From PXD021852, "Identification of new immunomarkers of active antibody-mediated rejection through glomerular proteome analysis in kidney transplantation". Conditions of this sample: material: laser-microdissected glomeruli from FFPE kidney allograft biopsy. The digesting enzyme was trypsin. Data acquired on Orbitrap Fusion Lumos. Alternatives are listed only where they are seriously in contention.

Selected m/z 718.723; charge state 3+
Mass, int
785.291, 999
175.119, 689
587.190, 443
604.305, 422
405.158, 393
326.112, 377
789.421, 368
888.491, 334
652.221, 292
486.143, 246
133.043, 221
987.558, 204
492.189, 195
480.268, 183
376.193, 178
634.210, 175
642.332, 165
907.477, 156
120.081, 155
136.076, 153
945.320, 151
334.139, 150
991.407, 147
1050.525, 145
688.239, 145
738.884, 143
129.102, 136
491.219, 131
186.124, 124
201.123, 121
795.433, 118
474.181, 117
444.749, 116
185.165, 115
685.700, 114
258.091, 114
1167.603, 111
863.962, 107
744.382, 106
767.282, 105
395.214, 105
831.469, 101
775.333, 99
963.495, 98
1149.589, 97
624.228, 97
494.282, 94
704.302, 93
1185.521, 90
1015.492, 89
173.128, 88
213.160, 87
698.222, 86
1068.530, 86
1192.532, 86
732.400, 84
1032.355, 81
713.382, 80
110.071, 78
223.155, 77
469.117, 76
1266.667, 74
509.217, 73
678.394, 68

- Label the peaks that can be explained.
  175.119 y1 +R, 376.193 y3 +NS, 491.219 y4 +D, 604.305 y5 +L, 789.421 y6 +K[+57.0215], 395.214 y6(2+), 888.491 y7 +V, 444.749 y7(2+), 987.558 y8 +V, 494.282 y8(2+), 738.884 y13(2+), 795.433 y14(2+) +I, 863.962 y15(2+) +H, 907.477 y16(2+) +S, 685.700 y18(3+) +LQ, 213.160 b2 +VL, 678.394 b6, 1068.530 b10, 1167.603 b11 +V, 1266.667 b12 +V, 963.495 b9-18, 1050.525 b10-18, 1149.589 b11-18, 185.165 a2, 110.071 imm H

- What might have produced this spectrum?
  * VLQSHISDTSVVVK[+57.0215]LDNSR, probability 90%